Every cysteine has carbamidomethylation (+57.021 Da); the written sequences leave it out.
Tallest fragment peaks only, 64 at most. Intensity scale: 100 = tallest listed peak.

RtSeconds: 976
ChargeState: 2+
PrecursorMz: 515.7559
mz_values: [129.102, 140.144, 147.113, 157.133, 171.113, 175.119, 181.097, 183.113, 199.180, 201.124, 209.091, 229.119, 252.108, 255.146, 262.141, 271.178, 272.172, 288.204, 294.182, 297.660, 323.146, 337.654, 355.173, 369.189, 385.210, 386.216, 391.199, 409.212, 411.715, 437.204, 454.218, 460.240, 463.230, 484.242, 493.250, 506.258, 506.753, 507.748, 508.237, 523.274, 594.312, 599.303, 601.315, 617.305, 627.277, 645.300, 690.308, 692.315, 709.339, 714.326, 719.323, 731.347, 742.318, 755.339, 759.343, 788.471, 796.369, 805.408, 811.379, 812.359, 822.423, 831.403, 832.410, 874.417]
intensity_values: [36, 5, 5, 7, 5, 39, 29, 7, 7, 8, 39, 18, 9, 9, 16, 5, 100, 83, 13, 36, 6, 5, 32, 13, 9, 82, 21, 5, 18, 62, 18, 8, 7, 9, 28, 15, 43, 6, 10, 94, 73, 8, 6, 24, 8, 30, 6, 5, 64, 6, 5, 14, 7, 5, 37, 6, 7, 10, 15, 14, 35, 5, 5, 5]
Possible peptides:
  (pyro)-QPLDAHNPR	high
Calculated monoisotopic mass: 1029.4992 Da
Precursor error: -1.9 ppm
Intensity explained: 72%
Cleavages seen: 8 of 8
Order not shown by the fragments: none
Matched peaks:
- 175.119: y1
- 272.172: y2
- 386.216: y3
- 523.274: y4
- 262.141: y4 2+
- 594.312: y5
- 297.660: y5 2+
- 709.339: y6
- 355.173: y6 2+
- 822.423: y7
- 411.715: y7 2+
- 460.240: y8 2+
- 209.091: b2
- 437.204: b4
- 508.237: b5
- 645.300: b6
- 759.343: b7
- 255.146: y2-NH3
- 369.189: y3-NH3
- 692.315: y6-NH3
- 742.318: b7-NH3
- 181.097: a2
- 294.182: a3
- 409.212: a4
- 617.305: a6
- 731.347: a7
- 506.753: p-H2O 2+
- 201.124: LD-CO internal
- 229.119: LD internal
- 252.108: HN internal
- 323.146: AHN internal

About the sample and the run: The proteins had been digested by trypsin. Recorded with HCD fragmentation (instrument: LTQ Orbitrap Elite).